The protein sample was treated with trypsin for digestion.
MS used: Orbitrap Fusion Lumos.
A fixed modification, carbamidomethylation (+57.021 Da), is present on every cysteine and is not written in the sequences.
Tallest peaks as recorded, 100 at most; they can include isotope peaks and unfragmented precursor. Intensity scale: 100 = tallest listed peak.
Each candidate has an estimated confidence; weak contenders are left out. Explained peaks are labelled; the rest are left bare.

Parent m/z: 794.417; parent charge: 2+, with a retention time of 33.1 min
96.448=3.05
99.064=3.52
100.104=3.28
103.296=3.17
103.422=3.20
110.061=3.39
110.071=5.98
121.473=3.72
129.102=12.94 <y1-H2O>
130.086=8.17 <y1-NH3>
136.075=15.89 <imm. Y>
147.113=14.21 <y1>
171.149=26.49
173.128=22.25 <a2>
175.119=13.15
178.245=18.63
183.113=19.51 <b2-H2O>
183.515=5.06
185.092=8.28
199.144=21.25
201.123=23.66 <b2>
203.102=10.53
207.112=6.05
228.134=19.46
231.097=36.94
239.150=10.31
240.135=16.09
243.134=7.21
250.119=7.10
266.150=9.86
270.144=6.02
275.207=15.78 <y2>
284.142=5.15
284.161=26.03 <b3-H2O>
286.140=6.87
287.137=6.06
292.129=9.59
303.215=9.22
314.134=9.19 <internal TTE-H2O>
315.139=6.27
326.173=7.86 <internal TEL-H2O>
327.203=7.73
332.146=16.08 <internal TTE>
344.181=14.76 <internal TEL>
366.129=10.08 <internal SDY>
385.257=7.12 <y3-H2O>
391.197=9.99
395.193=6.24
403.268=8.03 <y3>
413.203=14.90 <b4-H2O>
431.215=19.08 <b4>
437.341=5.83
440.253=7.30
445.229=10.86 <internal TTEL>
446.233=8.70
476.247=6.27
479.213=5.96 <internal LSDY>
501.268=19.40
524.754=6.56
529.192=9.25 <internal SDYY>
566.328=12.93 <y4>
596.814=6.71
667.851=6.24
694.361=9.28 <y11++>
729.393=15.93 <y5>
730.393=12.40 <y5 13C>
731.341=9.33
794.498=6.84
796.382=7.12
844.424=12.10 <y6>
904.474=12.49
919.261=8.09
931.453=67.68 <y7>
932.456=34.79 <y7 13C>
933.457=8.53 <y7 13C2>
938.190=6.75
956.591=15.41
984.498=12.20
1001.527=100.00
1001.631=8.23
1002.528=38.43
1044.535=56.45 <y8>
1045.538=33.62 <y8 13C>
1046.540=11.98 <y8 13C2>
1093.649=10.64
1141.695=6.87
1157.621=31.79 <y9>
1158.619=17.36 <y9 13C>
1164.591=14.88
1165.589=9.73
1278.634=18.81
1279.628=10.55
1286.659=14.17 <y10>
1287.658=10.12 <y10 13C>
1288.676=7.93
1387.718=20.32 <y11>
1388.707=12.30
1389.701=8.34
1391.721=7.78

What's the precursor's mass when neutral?
1586.819 Da; that is (m/z − 1.00728) times 2.

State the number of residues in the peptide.
Its length is 13 residues.

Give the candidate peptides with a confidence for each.
VTTELLSDYYQKK
P(correct): 0.99